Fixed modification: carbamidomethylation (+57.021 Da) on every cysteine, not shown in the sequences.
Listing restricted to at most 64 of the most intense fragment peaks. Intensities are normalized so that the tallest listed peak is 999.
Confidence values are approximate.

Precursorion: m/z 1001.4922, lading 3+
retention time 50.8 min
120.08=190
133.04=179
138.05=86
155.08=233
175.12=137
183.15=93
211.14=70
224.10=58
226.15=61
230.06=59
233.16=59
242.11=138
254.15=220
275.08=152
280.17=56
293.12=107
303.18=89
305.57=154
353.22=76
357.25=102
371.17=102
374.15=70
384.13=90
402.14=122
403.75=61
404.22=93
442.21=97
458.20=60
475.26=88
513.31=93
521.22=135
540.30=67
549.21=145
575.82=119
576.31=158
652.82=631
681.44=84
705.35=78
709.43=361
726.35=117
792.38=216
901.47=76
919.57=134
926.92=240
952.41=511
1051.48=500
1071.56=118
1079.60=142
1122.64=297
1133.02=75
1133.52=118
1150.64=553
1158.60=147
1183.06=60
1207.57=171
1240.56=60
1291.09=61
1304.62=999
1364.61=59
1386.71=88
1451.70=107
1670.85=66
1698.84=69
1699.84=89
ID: GLSVRPVPLCAPGSCFPGVVCSETATGAR
Confidence: almost certain, 99%
Modified residues: only the fixed ones | Molecular formula: C127H208N38O40S3 | Calculated monoisotopic mass: 3001.4572 Da | Share of listed intensity explained: 81% | Cleavages seen: 18 of 28 | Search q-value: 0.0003 | Measured neutral mass: 3001.455 Da | Peptide ends: one end was not made by the enzyme | Residues whose order the peaks leave open: G1-R5, P6-V7, P12-C15, G18-V19, G27-A28
Identified fragments:
175.12 y1
303.18 y3
404.22 y4
475.26 y5
576.31 y6
705.35 y7
792.38 y8
952.41 y9
1051.48 y10
1207.57 y12
1304.62 y13
652.82 y13^2
1451.70 y14
726.35 y14^2
926.92 y18^2
513.31 b5
709.43 b7
403.75 b8^2
919.57 b9
1079.60 b10
540.30 b10^2
1150.64 b11
575.82 b11^2
1698.84 b16
1133.52 y11-17
681.44 a7
1122.64 a11
1670.85 a16
155.08 PG internal
183.15 PL-28 internal
211.14 PL internal
224.10 PGS-18 internal
242.11 PGS internal
254.15 PGV internal
353.22 PGVV internal
371.17 PLC internal
402.14 PGSC internal
442.21 PLCA internal
549.21 PGSCF internal
120.08 imm F
133.04 imm C(cam)
1699.84 b16+i

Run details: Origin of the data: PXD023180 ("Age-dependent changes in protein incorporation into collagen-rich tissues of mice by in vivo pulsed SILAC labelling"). The sample was prepared from Mus musculus. Sample conditions: treatment: pulsed SILAC heavy lysine diet. Proteolysis: trypsin. Ions fragmented via HCD.